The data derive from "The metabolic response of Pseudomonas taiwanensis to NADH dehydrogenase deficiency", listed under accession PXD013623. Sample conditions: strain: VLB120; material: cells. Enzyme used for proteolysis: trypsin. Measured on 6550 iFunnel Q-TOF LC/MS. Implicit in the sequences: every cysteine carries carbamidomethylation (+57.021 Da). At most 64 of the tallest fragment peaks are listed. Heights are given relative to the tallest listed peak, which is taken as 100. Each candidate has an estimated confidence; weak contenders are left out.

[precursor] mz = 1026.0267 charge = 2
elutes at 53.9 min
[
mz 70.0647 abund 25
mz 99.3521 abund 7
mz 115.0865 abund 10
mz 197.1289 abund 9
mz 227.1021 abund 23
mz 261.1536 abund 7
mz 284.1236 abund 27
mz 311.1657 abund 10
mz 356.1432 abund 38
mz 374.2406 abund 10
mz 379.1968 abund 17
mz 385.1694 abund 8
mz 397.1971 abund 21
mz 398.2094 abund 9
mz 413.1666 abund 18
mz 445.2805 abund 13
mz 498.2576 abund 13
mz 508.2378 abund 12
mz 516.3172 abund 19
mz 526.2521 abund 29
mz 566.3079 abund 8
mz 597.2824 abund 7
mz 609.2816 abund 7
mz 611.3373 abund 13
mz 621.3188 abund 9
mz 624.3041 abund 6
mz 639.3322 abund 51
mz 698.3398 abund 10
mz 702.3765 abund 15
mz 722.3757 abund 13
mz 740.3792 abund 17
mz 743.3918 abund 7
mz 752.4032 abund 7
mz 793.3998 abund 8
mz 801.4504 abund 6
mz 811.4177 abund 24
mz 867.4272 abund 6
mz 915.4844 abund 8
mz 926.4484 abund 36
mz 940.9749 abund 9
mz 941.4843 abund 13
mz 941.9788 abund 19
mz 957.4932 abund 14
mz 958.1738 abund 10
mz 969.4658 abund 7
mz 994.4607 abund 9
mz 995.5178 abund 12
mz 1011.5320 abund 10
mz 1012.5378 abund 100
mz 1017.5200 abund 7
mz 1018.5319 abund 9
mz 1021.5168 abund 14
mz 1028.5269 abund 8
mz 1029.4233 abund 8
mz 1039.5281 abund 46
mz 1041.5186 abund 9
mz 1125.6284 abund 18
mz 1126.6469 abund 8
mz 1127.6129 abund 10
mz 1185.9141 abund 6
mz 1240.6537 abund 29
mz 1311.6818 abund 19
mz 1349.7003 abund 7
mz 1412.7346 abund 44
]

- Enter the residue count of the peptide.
  The peptide has 20 residues.

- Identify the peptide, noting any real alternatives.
  LGPEEITADIPNVGEAALNK - 99%

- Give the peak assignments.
  70.0647 [immonium P]; 227.1021 [PE internal]; 261.1536 [y2]; 284.1236 [GPE internal]; 356.1432 [PEE internal]; 374.2406 [y3]; 379.1968 [b4-H2O]; 413.1666 [GPEE internal]; 445.2805 [y4]; 498.2576 [y10-NH3^2]; 508.2378 [b5-H2O]; 516.3172 [y5]; 526.2521 [b5]; 611.3373 [a6]; 621.3188 [b6-H2O]; 639.3322 [b6]; 702.3765 [y7]; 722.3757 [b7-H2O]; 740.3792 [b7]; 793.3998 [b8-H2O]; 801.4504 [y8]; 811.4177 [b8]; 915.4844 [y9]; 926.4484 [b9]; 940.9749 [y18^2]; 941.4843 [y18^2 iso1]; 941.9788 [y18^2 iso2]; 995.5178 [y10-NH3]; 1011.5320 [a10]; 1012.5378 [y10]; 1017.5200 [precursor-NH3^2]; 1021.5168 [b10-H2O]; 1039.5281 [b10]; 1125.6284 [y11]; 1240.6537 [y12]; 1311.6818 [y13]; 1349.7003 [b13]; 1412.7346 [y14]

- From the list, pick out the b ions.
  b5, b6, b7, b8, b9, b10 and b13.

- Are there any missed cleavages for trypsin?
  None were missed.